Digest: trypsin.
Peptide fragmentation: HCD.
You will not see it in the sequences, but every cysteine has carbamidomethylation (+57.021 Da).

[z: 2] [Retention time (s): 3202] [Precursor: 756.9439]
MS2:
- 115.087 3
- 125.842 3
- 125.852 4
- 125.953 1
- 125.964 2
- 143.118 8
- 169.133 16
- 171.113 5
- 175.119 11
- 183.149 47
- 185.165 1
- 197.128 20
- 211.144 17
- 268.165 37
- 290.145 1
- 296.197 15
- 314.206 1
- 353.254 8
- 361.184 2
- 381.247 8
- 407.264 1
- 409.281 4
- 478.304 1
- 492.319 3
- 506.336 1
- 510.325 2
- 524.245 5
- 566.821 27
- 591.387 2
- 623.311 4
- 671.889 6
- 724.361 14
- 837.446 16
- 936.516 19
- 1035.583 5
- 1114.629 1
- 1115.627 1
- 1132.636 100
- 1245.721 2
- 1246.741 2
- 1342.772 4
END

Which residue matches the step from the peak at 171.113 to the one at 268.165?
Gap 97.052: proline (P), residue mass 97.053.

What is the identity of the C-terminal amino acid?
Arginine, written R.

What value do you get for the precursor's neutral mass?
Neutral mass = 2 × (m/z − 1.00728) = 1511.873 Da.

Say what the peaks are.
175.119 -> y1 +R; 290.145 -> y2 +D; 361.184 -> y3 +A; 524.245 -> y4 +Y; 623.311 -> y5 +V; 724.361 -> y6 +T; 837.446 -> y7 +I; 936.516 -> y8 +V; 1035.583 -> y9 +V; 1132.636 -> y10 +P; 566.821 -> y10(2+); 1245.721 -> y11 +I; 1342.772 -> y12 +P; 671.889 -> y12(2+); 171.113 -> b2 +GL; 268.165 -> b3 +P; 381.247 -> b4 +I; 478.304 -> b5 +P; 1114.629 -> y10-H2O; 143.118 -> a2; 353.254 -> a4; 169.133 -> int(PV-CO); 183.149 -> int(LP-CO); 197.128 -> int(PV); 211.144 -> int(LP); 296.197 -> int(PVV); 314.206 -> int(VIT); 407.264 -> int(PIPV); 409.281 -> int(IPVV); 506.336 -> int(PIPVV); 510.325 -> int(PVVIT); 1115.627 -> y10-H2O isotope

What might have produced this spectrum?
1. GLPIPVVITVYADR (prob. 99%)

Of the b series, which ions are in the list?
b2, b3, b4 and b5.